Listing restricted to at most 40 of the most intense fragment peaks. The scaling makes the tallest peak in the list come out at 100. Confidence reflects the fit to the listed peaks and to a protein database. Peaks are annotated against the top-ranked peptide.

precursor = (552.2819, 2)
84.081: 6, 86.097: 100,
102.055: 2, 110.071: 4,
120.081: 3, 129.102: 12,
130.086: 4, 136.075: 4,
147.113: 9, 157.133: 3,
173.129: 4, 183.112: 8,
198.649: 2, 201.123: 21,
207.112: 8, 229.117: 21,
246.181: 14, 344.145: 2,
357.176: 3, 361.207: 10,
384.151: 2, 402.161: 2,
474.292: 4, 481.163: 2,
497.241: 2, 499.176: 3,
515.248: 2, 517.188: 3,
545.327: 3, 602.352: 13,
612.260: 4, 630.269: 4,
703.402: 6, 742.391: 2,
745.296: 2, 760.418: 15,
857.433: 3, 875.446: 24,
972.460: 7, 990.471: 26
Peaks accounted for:
ion	m/z
y1 +K	147.113
y2 +V	246.181
y3 +D	361.207
y4 +I	474.292
y5 +A	545.327
y6 +G	602.352
y7 +T	703.402
y8 +G	760.418
y9 +D	875.446
y10 +D	990.471
b2 +ID	229.117
b3 +D	344.145
b7	630.269
y1-H2O	129.102
y1-NH3	130.086
y9-H2O	857.433
y10-H2O	972.460
b7-H2O	612.260
a2	201.123
int GAID	357.176
immonium K-NH3	84.081
immonium L/I	86.097
Putative IDs: {"IDDGTGAIDVK": "99%"}
Modifications: none
Calculated monoisotopic mass: 1102.5506 Da
Precursor error: -1.2 ppm
Bonds covered: 10 of 10
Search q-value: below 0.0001
Protein match: RFA2 protein (SMACR_04802, A0A8S9A6W6)
Residues: 86-96
Species: Sordaria macrospora
Order taken from the database: none

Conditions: The sample material stems from Sordaria macrospora. The sample: strain: R19027 (wild type); genotype: wild type; genome: PRJNA391581; material: mycelium; time: 7 days; medium: BMM liquid medium; method: trypsin digestion, pH 8. Digestion protease: trypsin.